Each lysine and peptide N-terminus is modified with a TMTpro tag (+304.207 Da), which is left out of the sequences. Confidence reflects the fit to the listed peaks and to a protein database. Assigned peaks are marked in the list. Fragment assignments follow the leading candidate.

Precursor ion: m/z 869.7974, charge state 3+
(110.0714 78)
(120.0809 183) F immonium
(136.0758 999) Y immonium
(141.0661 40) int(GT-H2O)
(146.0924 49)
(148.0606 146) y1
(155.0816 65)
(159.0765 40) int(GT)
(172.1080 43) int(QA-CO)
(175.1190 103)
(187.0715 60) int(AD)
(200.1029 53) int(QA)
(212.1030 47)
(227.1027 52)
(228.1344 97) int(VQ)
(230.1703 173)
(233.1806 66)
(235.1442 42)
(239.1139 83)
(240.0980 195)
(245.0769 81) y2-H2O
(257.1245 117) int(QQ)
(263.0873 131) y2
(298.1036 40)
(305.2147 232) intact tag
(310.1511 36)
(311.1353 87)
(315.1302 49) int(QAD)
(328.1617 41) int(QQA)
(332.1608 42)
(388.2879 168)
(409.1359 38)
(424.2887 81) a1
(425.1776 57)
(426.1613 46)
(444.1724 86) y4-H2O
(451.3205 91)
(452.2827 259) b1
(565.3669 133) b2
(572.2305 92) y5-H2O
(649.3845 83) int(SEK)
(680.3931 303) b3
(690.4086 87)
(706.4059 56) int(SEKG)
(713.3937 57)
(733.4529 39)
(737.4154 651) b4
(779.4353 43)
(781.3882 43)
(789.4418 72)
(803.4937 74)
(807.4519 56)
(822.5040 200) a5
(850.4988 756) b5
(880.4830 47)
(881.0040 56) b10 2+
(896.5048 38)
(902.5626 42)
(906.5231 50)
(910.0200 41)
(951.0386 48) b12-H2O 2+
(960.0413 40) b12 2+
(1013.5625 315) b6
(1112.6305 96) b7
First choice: FLDGIYVSEKGTVQQADE
How sure: firm, 99%
Monoisotopic mass: 2606.3725 Da | Explained intensity: 71% | Backbone bonds with an ion: 11 of 17 | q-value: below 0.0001 | Protein: Large ribosomal subunit protein uL6 (RPL9, P32969) | Residues: 175-192 | Protein's organism: Homo sapiens | Neutral mass: 2606.370 Da | Residues whose order the peaks leave open: S8-K10, G11-T12, V13-A16

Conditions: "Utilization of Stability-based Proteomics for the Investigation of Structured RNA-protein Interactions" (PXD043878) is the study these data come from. The origin of the sample is Homo sapiens. Sample details: strain: LNCaP; material: nuclear lysate. Digestion enzyme: trypsin. Data were collected with HCD fragmentation on Orbitrap Exploris 480.